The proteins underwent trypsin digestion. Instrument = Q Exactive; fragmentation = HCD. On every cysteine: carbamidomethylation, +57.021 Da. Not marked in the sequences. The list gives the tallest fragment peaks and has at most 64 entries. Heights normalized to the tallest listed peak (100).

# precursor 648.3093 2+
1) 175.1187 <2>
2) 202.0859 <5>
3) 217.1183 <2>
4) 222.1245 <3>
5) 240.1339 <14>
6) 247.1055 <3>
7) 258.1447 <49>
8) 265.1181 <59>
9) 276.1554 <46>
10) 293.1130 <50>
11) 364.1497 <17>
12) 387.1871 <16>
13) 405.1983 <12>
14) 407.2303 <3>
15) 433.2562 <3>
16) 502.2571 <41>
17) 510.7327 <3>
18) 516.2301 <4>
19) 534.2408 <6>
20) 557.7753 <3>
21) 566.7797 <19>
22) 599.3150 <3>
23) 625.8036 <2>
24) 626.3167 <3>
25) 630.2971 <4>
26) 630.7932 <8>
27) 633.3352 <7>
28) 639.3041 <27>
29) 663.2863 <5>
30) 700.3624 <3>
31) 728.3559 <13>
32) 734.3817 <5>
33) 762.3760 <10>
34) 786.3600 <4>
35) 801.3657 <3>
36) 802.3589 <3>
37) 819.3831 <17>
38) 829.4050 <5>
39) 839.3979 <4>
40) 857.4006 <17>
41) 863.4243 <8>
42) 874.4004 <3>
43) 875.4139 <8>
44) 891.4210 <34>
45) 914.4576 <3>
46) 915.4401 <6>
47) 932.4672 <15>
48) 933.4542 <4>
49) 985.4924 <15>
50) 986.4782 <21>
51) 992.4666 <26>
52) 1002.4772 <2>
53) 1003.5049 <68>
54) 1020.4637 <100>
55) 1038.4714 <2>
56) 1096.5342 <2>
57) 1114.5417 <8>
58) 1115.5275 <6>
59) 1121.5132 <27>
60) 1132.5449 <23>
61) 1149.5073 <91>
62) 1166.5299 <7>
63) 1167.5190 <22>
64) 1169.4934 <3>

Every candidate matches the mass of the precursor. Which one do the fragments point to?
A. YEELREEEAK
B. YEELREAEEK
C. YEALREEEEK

Selected: C, YEALREEEEK. Tally of matched b and y ions: 6 for A, 11 for B and 18 for C.

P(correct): 99%
Peak annotations:
  258.1447 y2-H2O
  265.1181 a2
  276.1554 y2
  293.1130 b2
  364.1497 b3
  387.1871 y3-H2O
  405.1983 y3
  502.2571 y8++
  510.7327 b8++
  516.2301 y4-H2O
  534.2408 y4
  557.7753 y9-H2O++
  566.7797 y9++
  633.3352 b5
  639.3041 precursor-H2O++
  663.2863 y5
  734.3817 a6
  762.3760 b6
  801.3657 y6-H2O
  802.3589 y6-NH3
  819.3831 y6
  863.4243 a7
  874.4004 b7-NH3
  891.4210 b7
  914.4576 y7-H2O
  915.4401 y7-NH3
  932.4672 y7
  985.4924 y8-H2O
  986.4782 y8-NH3
  992.4666 a8
  1003.5049 y8
  1020.4637 b8
  1114.5417 y9-H2O
  1115.5275 y9-NH3
  1121.5132 a9
  1132.5449 y9
  1149.5073 b9